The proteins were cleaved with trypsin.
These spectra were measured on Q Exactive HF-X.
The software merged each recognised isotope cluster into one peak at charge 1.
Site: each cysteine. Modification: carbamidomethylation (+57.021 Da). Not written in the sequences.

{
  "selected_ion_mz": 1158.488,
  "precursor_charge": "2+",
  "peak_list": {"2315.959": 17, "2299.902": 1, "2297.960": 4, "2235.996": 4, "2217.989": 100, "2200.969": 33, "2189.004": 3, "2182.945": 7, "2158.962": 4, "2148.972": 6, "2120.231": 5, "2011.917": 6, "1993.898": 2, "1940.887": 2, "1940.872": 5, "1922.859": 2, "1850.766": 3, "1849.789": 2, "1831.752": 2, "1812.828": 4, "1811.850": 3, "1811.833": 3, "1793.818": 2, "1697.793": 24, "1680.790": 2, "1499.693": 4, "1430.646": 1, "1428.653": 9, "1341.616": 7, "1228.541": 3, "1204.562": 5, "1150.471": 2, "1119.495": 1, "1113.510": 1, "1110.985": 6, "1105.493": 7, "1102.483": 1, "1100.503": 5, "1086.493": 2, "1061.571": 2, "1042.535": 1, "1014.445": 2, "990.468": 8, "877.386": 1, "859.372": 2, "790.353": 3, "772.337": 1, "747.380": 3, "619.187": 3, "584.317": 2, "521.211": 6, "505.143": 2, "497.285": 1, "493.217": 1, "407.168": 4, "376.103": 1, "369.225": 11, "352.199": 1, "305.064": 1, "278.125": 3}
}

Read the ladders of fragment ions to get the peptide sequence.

Precursor (2+) at m/z 1158.488: neutral mass 2314.961 Da.

y ladder (C-terminus first), start = water + proton (19.018):
y 369.225: +350.207 = a gap, left open
y 497.285: +128.060 = Q
y 584.317: +87.032 = S
y 747.380: +163.063 = Y
y 990.468: +243.088 = a gap consistent with D + Q, or E + N, or G + W
y 1105.493: +115.025 = D
y 1204.562: +99.069 = V
y 1341.616: +137.054 = H
y 1428.653: +87.037 = S
y 1499.693: +71.040 = A
y 1697.793: +198.100 = a gap consistent with P + T
y 1811.833: +114.040 = N
y 1940.872: +129.039 = E
y 2011.917: +71.045 = A
y 2148.972: +137.055 = H
Delta (MH+ - last y): 167.00 = S(+79.97)

b series, read from the N-terminus, starting from a proton (1.007):
b 305.064: +304.057 = a gap, left open
b 376.103: +71.039 = A
b 505.143: +129.040 = E
b 619.187: +114.044 = N

From these steps alone: S[+79.9663]HAEN<198.100>ASHVD<243.088>YSQ<350.207>.

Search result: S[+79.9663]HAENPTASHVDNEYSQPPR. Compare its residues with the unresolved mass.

198.100: PT, 198.100 by calculation
243.088: NE, 243.086 by calculation
350.207: PPR, 350.207 by calculation
Total: 2314.960 Da calculated, 2314.961 Da from the precursor.

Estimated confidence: confident
Fragment ions: 1697.793 [y15]; 2315.959 [precursor]; 369.225 [y3]; 1428.653 [y12]; 990.468 [y8]; 1341.616 [y11]; 1105.493 [y9]; 2011.917 [y18]; 521.211 [b5-H3PO4]; 2148.972 [y19]; 1940.872 [y17]; 1204.562 [y10]; 1499.693 [y13]; 1812.828 [y16+i]; 407.168 [b4-H3PO4]; 278.125 [b3-H3PO4]; 619.187 [b5]; 1228.541 [b12-H3PO4]; 1811.833 [y16]; 747.380 [y6]; 790.353 [b8-H3PO4]; 1922.859 [y17-H2O]; 1793.818 [y16-H2O]; 1849.789 [b17-H3PO4]; 584.317 [y5]; 1993.898 [y18-H2O]; 1014.445 [b10-H3PO4]; 505.143 [b4]; 352.199 [y3-NH3]; 497.285 [y4]; 877.386 [b9-H3PO4]; 376.103 [b3]; 1113.510 [b11-H3PO4]; 305.064 [b2]